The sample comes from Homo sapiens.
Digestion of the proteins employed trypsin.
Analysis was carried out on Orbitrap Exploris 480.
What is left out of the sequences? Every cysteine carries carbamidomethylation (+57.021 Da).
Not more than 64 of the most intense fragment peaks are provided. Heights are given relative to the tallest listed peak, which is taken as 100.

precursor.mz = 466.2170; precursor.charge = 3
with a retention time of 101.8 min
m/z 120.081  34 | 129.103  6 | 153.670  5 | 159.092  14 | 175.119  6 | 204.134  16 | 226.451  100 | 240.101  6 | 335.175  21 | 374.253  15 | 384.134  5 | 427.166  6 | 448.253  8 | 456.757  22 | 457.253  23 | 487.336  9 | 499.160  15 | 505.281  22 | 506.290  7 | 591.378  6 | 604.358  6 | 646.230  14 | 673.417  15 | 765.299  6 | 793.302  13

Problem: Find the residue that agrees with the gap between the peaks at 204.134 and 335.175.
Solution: It works out to 131.041, which fits methionine (M) (residue mass 131.040).

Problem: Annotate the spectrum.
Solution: 204.134 y2, 335.175 y3, 505.281 y5, 384.134 b3, 499.160 b4, 646.230 b5, 793.302 b6, 129.103 y1-H2O, 765.299 a6, 120.081 immonium F

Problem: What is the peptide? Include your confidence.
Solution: DMHDFFVGLMGK
How sure: confident